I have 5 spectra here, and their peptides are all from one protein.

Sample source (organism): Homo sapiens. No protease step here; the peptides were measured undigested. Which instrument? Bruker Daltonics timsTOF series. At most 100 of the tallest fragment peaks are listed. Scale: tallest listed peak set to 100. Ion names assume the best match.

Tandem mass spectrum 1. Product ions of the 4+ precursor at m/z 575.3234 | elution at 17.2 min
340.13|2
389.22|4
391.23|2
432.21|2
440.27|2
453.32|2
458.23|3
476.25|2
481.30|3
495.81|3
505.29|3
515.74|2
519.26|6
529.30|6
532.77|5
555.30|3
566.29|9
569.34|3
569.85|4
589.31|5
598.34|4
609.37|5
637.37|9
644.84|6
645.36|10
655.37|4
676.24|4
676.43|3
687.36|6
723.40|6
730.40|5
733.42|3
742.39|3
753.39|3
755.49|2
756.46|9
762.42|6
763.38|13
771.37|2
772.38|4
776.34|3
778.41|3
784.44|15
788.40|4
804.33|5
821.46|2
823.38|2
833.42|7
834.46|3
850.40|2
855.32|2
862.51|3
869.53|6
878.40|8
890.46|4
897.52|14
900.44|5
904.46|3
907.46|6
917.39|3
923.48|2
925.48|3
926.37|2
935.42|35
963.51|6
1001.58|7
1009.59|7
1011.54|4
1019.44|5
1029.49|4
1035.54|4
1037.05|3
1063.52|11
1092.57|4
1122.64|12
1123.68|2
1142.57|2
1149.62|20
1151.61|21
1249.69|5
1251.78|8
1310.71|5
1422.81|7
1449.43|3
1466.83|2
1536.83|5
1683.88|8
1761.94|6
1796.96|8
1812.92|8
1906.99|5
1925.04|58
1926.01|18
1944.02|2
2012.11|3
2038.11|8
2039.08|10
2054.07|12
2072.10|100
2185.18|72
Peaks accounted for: y5 589.31, y7 +SS 763.38, y8 +D 878.40, y9 +G 935.42, y10 +K 1063.52, y12^2 +PK 644.84, y18 1925.04, y19 +F 2072.10, y20 +L 2185.18, b6 755.49, b19 2039.08, y18-H2O 1906.99, y19-H2O 2054.07, b19-NH3^2 1011.54, internal-PSAPKK 609.37, internal-PRKPSA 637.37
Peptide: ILFPRKPSAPKKGDSSAEELK (99%)

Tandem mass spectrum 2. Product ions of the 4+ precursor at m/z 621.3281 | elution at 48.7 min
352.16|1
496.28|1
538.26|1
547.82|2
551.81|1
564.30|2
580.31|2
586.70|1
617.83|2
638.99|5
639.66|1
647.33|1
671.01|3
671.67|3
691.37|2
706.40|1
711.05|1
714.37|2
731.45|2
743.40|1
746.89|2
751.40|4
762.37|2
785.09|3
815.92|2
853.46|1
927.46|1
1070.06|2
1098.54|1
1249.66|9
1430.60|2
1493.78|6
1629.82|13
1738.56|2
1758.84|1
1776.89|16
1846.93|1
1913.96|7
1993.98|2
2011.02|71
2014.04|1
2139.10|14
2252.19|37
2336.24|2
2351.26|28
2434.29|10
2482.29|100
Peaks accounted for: y2 +WF 352.16, y9 1249.66, y11^2 +KD 746.89, y12 +H 1629.82, y13 +F 1776.89, y14 +H 1913.96, y15 +P 2011.02, y15^3 671.01, y16 +K 2139.10, y16^2 1070.06, y17 +L 2252.19, y17^3 751.40, y18 +V 2351.26, b6 706.40, b7 +F 853.46, b17^3 711.05, y15-NH3 1993.98, p 2482.29, internal-PHFHK 647.33, internal-PHFHKD 762.37
Peptide: MVLKPHFHKDWQRRVATWF (99%)

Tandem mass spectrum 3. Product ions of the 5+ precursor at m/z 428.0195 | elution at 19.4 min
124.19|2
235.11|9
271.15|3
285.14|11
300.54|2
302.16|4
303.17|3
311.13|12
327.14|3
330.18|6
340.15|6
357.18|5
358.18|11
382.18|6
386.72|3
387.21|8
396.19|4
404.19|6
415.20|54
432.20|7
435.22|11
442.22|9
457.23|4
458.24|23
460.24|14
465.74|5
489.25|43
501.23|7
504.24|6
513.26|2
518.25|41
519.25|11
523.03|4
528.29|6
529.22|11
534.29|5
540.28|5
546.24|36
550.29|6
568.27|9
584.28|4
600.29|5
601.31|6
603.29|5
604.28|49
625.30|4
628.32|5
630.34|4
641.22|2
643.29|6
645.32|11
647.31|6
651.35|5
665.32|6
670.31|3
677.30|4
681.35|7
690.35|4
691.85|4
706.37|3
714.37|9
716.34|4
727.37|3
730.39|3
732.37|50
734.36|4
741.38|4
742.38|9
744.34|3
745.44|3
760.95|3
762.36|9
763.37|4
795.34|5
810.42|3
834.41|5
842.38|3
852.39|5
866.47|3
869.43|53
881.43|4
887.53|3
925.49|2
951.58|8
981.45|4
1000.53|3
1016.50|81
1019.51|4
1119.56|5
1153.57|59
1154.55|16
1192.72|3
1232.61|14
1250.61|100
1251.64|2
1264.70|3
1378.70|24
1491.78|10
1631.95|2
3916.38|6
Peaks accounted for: y2 +QR 303.17, y3 +W 489.25, y4 +D 604.28, y5 +K 732.37, y6 +H 869.43, y6^2 435.22, y7 +F 1016.50, y9 +PH 1250.61, y10 +K 1378.70, y10^3 460.24, y11 +L 1491.78, b3 +SRN 358.18, b4 +G 415.20, b5 +M 546.24, y5-H2O 714.37, y8-H2O^2 568.27, y9-H2O 1232.61, y10-NH3^2 681.35, a3 330.18, a4 387.21, a5 518.25, internal-PH 235.11, internal-RN 271.15, internal-HF 285.14, internal-PHF 382.18, internal-PHFH 519.25, internal-HFHK 550.29, internal-PHFHKD 762.36, internal-PHFHKD+i 763.37
Peptide: SRNGMVLKPHFHKDWQR (98%)

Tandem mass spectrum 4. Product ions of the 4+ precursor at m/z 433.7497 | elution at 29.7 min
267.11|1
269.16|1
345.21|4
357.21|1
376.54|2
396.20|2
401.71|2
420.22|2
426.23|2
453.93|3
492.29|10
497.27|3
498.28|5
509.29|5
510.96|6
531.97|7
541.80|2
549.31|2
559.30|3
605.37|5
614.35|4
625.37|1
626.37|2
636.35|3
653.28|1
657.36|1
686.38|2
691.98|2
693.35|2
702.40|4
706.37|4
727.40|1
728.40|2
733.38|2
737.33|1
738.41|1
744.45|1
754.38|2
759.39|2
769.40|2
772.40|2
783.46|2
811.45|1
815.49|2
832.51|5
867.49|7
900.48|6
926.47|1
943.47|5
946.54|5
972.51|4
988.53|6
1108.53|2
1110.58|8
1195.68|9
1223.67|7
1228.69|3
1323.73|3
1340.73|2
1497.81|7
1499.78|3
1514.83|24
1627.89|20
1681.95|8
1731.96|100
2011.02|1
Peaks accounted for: y3 +GIR 345.21, y4 +F 492.29, y5 +L 605.37, y7 +AR 832.51, y8 +N 946.54, y9^2 +A 509.29, b3 +SLR 357.21, b5 +MA 559.30, b8 +RAN 900.48, b10^3 +AR 376.54, y6-NH3 744.45, y7-NH3 815.49, y11-NH3^2 614.35, y13-NH3 1514.83, y14-NH3 1627.89, b7-NH3 769.40, b10-NH3 1110.58, b11-NH3 1223.67, p 1731.96
Peptide: SLRMARANARLFGIR (99%)

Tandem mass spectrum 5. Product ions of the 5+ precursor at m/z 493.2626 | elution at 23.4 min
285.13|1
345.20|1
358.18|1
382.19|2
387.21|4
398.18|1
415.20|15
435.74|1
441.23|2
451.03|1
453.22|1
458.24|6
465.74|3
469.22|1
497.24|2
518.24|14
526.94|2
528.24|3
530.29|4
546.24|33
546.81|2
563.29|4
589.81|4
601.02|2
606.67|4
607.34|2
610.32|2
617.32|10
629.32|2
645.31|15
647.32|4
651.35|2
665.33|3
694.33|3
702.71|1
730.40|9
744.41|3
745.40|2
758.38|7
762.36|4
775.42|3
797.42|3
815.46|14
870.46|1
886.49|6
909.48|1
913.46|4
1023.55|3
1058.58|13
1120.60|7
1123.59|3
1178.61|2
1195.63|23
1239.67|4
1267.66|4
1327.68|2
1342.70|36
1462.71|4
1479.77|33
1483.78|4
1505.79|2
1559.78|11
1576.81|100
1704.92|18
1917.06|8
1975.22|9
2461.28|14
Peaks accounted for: y6 815.46, y7^2 +D 465.74, y8 +K 1058.58, y9 +H 1195.63, y10 +F 1342.70, y11 +H 1479.77, y12 +P 1576.81, y13 +K 1704.92, y14^2 +L 909.48, y14^3 606.67, y15 +V 1917.06, b3 +SRN 358.18, b4 +G 415.20, b5 +M 546.24, b6 +V 645.31, b7 +L 758.38, b8 +K 886.49, b10 +PH 1120.60, b11 +F 1267.66, y7-NH3 913.46, y9-NH3 1178.61, y9-NH3^2 589.81, y11-NH3 1462.71, y12-NH3 1559.78, b4-NH3 398.18, a4 387.21, a5 518.24, a6 617.32, a7 730.40, a11 1239.67, internal-HF 285.13, internal-PHF 382.19, internal-FHKD 528.24, internal-PHFHKD 762.36
Peptide: SRNGMVLKPHFHKDWQRRVA (99%)

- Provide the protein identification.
  Large ribosomal subunit protein eL13 (RPL13, P26373).

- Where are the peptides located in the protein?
  SRNGMVLKPHFHKDWQR (4-20), SRNGMVLKPHFHKDWQRRVA (4-23), MVLKPHFHKDWQRRVATWF (8-26), ILFPRKPSAPKKGDSSAEELK (125-145), SLRMARANARLFGIR (181-195).

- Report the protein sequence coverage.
  Residue count: 59 covered of 211 total (28%).